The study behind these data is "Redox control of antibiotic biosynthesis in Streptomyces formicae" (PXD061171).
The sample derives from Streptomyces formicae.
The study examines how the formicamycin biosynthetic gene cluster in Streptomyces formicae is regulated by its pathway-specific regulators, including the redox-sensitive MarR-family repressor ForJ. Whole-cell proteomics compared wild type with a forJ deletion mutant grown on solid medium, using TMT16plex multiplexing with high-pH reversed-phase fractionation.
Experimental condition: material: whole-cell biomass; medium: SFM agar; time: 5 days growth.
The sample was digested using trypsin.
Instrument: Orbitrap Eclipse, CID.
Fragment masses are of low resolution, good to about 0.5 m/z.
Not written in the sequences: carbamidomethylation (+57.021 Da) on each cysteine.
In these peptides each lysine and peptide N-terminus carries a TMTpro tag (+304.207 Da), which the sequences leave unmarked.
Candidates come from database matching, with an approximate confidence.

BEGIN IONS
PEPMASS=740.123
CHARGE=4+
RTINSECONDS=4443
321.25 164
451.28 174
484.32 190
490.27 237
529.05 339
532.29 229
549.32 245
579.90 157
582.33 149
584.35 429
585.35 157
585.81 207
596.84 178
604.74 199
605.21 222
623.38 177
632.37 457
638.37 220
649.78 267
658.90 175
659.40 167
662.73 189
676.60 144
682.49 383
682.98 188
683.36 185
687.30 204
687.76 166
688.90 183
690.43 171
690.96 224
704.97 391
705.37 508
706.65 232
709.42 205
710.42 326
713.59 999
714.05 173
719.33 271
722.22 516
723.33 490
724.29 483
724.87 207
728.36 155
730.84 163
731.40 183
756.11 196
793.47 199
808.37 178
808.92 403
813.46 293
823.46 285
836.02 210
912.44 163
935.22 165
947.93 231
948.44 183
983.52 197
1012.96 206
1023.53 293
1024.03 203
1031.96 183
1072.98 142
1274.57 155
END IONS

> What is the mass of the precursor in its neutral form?
2956.463 Da; that is (m/z − 1.00728) times 4.

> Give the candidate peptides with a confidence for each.
  YLESHEEALAHVAGYAVAHDVSER, 0.99

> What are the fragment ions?
- 490.27: y4
- 605.21: y5
- 813.46: y7
- 912.44: y8
- 983.52: y9
- 1274.57: y12
- 687.30: y13++
- 756.11: y14++
- 947.93: y18++
- 1012.96: y19++
- 710.42: b3
- 532.29: b6++
- 596.84: b7++
- 688.90: b9++
- 1023.53: b16++
- 682.98: b16+++
- 1072.98: b17++
- 682.49: a3
- 632.37: b8++ or y18+++